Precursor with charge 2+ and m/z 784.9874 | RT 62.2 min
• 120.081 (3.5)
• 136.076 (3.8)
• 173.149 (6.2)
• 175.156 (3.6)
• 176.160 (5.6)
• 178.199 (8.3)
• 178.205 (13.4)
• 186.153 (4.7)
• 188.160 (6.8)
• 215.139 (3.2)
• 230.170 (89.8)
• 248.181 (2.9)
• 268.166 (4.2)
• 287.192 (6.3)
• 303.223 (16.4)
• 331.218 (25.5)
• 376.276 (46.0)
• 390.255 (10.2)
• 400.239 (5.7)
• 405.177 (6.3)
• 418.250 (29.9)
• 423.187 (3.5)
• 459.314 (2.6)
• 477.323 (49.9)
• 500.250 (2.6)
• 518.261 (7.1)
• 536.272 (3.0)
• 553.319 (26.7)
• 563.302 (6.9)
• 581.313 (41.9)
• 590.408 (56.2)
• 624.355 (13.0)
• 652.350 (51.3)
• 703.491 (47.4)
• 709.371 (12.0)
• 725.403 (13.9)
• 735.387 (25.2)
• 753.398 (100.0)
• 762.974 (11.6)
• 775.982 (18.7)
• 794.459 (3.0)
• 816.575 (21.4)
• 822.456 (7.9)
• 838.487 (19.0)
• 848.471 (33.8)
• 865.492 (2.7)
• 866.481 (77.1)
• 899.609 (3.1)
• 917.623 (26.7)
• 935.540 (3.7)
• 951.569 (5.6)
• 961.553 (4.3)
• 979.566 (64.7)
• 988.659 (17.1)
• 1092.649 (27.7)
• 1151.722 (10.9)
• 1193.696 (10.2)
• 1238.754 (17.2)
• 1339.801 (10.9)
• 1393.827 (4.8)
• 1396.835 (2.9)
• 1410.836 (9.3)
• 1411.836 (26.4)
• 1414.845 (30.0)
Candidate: [+229.1629]-TSYATIILTK[+229.1629]
Est. probability: 99%
Molecular formula: C67[13C]8H127N13[15N]2O20; Matched intensity: 83%; From protein: Microsomal glutathione S-transferase 1 (Mgst1, Q91VS7); Observed mass: 1567.960 Da
Fragment matches:
  753.398 b5
  230.170 tag ion
  866.481 b6
  979.566 b7
  590.408 y3
  652.350 b4
  477.323 y2
  703.491 y4
  376.276 y1
  581.313 b3
  848.471 b6-H2O
  418.250 b2
  1092.649 b8
  553.319 a3
  917.623 y6
  331.218 b1
  735.387 b5-H2O
  816.575 y5
  838.487 a6
  775.982 p-H2O 2+
  1238.754 y9
  988.659 y7
  303.223 a1
  725.403 a5
  624.355 a4
  1151.722 y8
  1193.696 b9
  390.255 a2
  563.302 b3-H2O
  400.239 b2-H2O
  951.569 a7
  961.553 b7-H2O
  136.076 Imm-Y
  423.187 int(SYAT)
  215.139 int(TI)
  899.609 y6-H2O
  459.314 y6 2+

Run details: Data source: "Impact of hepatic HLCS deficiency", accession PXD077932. This one is from Mus musculus. Recorded for this sample: run type: fraction series; material: liver; genotype: Hlcs floxed; time: 24 h fasted; tmt mix: eGFP-injected control and iCre-injected Hlcs liver knockout; fraction: 12. Protease: trypsin. Fragment spectra were generated by HCD and measured on Orbitrap Fusion Lumos.